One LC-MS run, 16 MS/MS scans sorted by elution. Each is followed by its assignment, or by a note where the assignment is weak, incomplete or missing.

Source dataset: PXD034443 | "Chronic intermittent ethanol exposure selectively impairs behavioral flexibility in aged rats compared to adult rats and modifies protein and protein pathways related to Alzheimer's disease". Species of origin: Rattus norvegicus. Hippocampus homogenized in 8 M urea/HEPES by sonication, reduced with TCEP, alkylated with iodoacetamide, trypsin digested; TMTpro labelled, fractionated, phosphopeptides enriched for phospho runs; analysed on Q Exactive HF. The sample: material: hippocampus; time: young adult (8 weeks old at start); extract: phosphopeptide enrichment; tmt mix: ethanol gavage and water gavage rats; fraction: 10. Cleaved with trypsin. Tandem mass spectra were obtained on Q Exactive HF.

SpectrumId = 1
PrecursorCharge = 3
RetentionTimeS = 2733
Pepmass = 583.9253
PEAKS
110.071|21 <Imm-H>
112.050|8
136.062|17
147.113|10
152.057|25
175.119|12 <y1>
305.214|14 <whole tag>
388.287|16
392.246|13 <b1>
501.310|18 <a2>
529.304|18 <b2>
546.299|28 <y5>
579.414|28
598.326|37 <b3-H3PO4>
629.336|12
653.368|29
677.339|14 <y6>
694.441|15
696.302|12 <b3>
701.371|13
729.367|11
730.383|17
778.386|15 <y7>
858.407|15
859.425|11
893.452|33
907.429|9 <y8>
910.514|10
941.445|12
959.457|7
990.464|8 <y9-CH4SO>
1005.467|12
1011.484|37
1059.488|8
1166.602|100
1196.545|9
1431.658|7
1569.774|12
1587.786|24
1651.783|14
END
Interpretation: [+304.2071]-SHS[+79.9663]M[+15.9949]ETMVGSQR
Match confidence: 90%
Not ruled out: [+304.2071]-SHS[+79.9663]METM[+15.9949]VGSQR (10%)
These differ only in where the modification sits.
Formula: C60[13C]7H114N19[15N]2O27PS2; Precursor neutral mass: 1748.754 Da

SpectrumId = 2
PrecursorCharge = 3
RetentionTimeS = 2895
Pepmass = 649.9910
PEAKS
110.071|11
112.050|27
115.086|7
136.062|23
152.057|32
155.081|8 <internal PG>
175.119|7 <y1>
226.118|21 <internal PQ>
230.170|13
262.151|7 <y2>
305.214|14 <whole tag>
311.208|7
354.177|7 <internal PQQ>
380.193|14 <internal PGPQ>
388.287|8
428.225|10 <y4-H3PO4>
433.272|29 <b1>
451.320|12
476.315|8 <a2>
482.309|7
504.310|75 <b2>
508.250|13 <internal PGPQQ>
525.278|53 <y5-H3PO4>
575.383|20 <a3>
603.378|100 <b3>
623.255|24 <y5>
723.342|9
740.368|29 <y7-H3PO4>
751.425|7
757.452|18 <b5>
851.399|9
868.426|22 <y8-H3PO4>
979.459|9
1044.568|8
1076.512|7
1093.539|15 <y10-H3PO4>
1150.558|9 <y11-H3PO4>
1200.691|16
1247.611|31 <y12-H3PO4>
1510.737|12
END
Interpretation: [+304.2071]-QAVPGPQQSQPPS[+79.9663]SR
Match confidence: 95%
Not ruled out: [+304.2071]-QAVPGPQQSQPPSS[+79.9663]R (5%)
These differ only in where the modification sits.
Formula: C73[13C]7H132N23[15N]2O29P; Precursor neutral mass: 1946.951 Da

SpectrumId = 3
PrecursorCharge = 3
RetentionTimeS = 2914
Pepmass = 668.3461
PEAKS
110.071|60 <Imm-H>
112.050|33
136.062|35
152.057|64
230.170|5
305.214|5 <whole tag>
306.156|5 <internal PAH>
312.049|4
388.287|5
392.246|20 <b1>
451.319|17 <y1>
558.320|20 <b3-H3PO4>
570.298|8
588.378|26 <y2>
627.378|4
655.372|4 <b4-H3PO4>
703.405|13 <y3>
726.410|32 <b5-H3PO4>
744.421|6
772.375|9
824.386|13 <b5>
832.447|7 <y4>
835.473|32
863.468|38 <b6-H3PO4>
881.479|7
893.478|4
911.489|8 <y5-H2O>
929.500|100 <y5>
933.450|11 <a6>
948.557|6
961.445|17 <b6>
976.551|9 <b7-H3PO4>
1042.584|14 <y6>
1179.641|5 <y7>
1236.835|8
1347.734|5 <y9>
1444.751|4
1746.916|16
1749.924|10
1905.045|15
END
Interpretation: [+304.2071]-SPS[+79.9663]PAHLPEDHK[+304.2071]
Match confidence: 99%
Formula: C73[13C]14H138N19[15N]4O28P; Precursor neutral mass: 2002.016 Da

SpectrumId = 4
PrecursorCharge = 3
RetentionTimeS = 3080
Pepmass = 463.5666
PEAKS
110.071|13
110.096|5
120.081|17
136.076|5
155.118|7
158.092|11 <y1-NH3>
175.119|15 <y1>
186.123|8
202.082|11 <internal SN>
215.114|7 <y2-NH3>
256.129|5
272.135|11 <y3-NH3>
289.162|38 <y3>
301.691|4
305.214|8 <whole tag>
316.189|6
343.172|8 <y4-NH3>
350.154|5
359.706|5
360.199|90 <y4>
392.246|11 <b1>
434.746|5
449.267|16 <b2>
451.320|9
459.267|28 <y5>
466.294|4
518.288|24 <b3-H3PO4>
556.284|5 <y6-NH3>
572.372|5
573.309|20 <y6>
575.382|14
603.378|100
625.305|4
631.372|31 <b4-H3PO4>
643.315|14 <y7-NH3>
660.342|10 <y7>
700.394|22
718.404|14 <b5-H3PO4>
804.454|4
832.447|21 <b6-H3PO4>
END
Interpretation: [+304.2071]-SGS[+79.9663]LSNVAGGR
Match confidence: 99%
Formula: C47[13C]7H95N16[15N]2O22P; Precursor neutral mass: 1387.678 Da

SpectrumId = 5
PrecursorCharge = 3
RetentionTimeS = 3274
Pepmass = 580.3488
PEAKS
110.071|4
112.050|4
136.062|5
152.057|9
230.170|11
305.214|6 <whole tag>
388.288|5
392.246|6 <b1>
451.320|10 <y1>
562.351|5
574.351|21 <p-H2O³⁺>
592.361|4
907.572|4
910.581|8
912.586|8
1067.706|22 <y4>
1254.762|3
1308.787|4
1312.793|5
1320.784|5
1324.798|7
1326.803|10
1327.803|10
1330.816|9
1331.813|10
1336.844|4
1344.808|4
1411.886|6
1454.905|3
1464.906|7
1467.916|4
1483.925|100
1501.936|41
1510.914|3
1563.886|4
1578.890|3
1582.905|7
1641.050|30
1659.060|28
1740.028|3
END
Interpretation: [+304.2071]-SLS[+79.9663]PSK[+304.2071]K[+304.2071]
Match confidence: 75%
Not ruled out: [+304.2071]-SIS[+79.9663]PSK[+304.2071]K[+304.2071] (10%)
Mass alone cannot separate the I and L versions.
Precursor neutral mass: 1738.025 Da

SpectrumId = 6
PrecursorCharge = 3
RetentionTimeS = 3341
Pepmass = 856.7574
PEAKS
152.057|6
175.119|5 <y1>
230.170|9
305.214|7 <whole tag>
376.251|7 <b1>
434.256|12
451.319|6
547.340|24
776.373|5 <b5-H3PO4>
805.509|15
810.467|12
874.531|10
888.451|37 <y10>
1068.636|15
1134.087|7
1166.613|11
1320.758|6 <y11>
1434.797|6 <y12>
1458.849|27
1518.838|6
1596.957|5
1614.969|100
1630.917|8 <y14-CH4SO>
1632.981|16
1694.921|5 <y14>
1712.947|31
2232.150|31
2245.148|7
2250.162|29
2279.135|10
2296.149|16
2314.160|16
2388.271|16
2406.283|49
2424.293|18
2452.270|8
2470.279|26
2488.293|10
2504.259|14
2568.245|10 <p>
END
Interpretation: [+304.2071]-AS[+79.9663]SEDM[+15.9949]LNK[+304.2071]PGSASSGVAR
Match confidence: 45%
Not ruled out: [+304.2071]-ASS[+79.9663]EDM[+15.9949]LNK[+304.2071]PGSASSGVAR (45%)
These differ only in where the modification sits.
Precursor neutral mass: 2567.250 Da

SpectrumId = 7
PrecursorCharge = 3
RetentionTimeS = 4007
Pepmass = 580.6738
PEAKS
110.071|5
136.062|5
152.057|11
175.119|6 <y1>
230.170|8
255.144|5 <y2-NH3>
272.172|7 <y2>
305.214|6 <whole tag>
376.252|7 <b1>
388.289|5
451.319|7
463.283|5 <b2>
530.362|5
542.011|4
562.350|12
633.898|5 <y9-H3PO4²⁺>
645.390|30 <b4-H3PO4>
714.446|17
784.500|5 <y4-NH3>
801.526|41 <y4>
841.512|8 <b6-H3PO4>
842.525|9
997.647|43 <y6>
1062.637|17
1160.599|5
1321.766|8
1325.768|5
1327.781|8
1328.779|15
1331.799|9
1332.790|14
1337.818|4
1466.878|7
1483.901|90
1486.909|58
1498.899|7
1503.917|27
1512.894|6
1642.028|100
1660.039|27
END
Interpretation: [+304.2071]-ASLS[+79.9663]PVPK[+304.2071]PR
Match confidence: 99%
Formula: C63[13C]14H133N16[15N]4O22P; Precursor neutral mass: 1739.000 Da

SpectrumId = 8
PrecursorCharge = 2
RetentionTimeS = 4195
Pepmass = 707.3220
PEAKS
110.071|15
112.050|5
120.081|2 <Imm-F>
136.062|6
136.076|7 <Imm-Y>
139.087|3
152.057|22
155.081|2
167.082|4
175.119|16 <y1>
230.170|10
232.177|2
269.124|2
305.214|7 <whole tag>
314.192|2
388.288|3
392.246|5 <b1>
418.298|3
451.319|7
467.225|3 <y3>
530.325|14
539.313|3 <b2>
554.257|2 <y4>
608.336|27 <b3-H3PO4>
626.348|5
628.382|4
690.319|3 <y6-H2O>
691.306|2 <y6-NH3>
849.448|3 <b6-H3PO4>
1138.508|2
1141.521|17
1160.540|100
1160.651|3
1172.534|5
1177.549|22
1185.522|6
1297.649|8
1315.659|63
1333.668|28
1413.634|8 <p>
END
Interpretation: [+304.2071]-SFS[+79.9663]PGSYER
Match confidence: 90%
Not ruled out: [+304.2071]-SFSPGS[+79.9663]YER (5%)
These differ only in where the modification sits.
Formula: C53[13C]7H90N13[15N]2O22P; Precursor neutral mass: 1412.629 Da

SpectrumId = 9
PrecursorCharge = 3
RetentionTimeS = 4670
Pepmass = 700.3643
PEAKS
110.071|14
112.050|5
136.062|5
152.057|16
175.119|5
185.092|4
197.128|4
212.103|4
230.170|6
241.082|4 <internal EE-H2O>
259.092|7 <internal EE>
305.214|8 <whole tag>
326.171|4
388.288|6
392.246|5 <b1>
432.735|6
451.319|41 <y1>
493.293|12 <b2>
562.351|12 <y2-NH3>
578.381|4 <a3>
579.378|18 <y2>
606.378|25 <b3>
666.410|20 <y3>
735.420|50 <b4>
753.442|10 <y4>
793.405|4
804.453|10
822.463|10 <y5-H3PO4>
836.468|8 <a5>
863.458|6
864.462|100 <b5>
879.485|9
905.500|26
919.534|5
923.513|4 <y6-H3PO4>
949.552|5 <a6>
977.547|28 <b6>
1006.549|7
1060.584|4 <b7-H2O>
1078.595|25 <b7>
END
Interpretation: [+304.2071]-STIEEITTS[+79.9663]SSQK[+304.2071]
Match confidence: 90%
Formula: C73[13C]14H150N17[15N]4O35P; Precursor neutral mass: 2098.071 Da

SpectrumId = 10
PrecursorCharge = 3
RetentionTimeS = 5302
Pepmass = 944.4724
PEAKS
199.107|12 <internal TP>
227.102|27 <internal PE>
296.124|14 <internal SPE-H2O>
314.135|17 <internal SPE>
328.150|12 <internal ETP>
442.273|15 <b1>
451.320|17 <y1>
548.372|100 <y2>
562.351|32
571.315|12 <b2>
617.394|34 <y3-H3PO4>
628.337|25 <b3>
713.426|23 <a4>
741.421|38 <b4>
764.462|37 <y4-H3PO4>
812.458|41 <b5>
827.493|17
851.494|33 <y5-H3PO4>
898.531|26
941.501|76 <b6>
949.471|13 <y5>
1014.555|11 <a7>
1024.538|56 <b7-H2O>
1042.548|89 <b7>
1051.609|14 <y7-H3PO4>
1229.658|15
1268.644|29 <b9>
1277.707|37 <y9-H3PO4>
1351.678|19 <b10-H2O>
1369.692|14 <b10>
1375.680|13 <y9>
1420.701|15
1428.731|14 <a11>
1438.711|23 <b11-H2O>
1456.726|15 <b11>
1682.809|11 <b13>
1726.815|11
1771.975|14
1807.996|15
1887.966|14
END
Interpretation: [+304.2071]-HEGLAETPETSPESLSFS[+79.9663]PK[+304.2071]
Match confidence: 99%
Formula: C109[13C]14H194N25[15N]4O44P; Precursor neutral mass: 2830.395 Da

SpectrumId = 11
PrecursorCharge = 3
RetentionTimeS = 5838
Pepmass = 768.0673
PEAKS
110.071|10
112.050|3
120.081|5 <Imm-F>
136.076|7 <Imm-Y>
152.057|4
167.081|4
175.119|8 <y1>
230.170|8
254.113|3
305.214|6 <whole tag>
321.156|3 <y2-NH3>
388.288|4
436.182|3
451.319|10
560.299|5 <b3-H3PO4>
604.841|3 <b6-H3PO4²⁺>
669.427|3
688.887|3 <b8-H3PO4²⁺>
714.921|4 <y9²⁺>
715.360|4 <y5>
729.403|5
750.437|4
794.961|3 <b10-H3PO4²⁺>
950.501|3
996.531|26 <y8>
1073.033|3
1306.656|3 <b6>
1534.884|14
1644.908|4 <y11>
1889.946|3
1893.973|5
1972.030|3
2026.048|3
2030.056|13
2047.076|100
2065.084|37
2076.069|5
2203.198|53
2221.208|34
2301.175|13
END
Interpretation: [+304.2071]-GES[+79.9663]SEK[+304.2071]PAIVFMYR
Match confidence: 95%
Formula: C88[13C]14H163N20[15N]4O31PS; Precursor neutral mass: 2301.180 Da

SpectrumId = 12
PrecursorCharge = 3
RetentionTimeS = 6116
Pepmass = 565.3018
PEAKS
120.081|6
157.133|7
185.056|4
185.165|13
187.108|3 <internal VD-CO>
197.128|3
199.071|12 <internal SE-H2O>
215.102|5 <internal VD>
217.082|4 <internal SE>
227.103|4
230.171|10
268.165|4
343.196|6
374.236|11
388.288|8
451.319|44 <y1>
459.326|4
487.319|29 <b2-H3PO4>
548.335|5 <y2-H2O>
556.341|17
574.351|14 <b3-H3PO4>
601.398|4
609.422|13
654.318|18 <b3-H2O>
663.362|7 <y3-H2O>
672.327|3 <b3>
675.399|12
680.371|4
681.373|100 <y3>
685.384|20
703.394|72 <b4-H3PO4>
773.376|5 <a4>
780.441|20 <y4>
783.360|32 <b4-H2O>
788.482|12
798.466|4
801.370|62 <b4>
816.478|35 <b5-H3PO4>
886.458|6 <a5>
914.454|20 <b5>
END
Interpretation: [+304.2071]-S[+79.9663]LSELVDDK[+304.2071]
Match confidence: 99%
Formula: C58[13C]14H123N12[15N]4O27P; Precursor neutral mass: 1692.884 Da

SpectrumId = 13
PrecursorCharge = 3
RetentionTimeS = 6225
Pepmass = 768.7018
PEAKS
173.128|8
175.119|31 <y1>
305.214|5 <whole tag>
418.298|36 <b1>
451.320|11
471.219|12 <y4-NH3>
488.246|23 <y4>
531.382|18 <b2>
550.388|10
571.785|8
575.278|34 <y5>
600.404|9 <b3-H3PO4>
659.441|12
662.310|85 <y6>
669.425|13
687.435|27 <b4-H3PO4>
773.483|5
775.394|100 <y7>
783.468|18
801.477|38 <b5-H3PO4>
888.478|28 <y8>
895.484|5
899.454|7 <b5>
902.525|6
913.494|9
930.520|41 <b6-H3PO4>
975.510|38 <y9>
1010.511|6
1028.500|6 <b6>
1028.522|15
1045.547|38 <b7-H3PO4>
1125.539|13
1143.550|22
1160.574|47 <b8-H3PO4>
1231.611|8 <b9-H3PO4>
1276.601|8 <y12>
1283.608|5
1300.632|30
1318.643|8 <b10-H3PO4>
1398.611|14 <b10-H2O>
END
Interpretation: [+304.2071]-LLS[+79.9663]SNEDDASILSSPTDR
Match confidence: 75%
Not ruled out: [+304.2071]-LLSS[+79.9663]NEDDASILSSPTDR (25%)
These differ only in where the modification sits.
Precursor neutral mass: 2303.084 Da

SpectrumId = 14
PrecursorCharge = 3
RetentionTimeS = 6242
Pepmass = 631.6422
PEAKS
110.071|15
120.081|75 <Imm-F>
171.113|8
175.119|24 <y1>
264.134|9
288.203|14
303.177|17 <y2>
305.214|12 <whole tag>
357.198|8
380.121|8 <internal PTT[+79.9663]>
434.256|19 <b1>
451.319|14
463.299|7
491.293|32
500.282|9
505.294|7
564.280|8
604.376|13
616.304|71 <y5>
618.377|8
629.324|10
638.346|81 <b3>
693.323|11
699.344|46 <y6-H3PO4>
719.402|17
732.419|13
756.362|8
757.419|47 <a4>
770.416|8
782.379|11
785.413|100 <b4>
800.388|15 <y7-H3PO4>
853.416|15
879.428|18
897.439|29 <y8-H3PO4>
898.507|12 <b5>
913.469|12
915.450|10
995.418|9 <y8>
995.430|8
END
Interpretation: [+304.2071]-EFGFLPTT[+79.9663]PSEQR
Match confidence: 95%
Formula: C76[13C]7H127N18[15N]2O28P; Precursor neutral mass: 1891.905 Da

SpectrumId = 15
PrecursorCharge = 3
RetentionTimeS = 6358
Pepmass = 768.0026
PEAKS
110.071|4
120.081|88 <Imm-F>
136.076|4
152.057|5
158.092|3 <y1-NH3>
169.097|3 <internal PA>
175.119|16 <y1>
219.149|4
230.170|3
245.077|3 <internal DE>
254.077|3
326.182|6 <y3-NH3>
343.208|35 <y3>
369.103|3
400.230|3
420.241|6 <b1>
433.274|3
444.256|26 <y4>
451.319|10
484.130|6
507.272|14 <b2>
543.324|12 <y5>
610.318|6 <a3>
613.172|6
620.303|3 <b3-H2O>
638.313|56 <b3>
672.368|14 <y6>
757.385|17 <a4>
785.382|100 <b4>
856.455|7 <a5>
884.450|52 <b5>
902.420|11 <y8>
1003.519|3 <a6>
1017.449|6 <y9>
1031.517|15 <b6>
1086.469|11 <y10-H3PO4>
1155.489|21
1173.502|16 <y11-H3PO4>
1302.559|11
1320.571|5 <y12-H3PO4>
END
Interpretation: [+304.2071]-DSMFVFSS[+79.9663]DDDEVTPAR
Match confidence: 90%
Not ruled out: [+304.2071]-DSMFVFS[+79.9663]SDDDEVTPAR (10%)
These differ only in where the modification sits.
Formula: C89[13C]7H146N21[15N]2O38PS; Precursor neutral mass: 2300.986 Da

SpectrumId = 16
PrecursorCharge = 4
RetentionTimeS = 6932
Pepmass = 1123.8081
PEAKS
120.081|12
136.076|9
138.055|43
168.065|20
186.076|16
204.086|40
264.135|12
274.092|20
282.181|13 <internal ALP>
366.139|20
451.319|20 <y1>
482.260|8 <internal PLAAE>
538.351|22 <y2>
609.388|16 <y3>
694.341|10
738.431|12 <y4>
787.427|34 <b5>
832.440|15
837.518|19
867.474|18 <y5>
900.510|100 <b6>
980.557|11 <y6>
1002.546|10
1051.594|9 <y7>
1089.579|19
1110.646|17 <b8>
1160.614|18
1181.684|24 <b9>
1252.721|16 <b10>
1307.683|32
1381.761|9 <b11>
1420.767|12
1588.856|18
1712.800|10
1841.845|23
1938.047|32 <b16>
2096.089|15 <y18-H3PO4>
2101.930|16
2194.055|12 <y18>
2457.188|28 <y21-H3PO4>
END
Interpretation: [+304.2071]-DQPAALPLAAEETVNLPPS[+79.9663]PPPS[+79.9663]PASEQTAALEEASK[+304.2071]
Match confidence: 55%
Not ruled out: [+304.2071]-DQPAALPLAAEETVNLPPS[+79.9663]PPPSPAS[+79.9663]EQTAALEEASK[+304.2071] (15%); [+304.2071]-DQPAALPLAAEETVNLPPSPPPS[+79.9663]PAS[+79.9663]EQTAALEEASK[+304.2071] (5%); [+304.2071]-DQPAALPLAAEETVNLPPS[+79.9663]PPPSPASEQT[+79.9663]AALEEASK[+304.2071] (5%); another sequence or form (20%)
These differ only in where the modification sits.
Precursor neutral mass: 4491.203 Da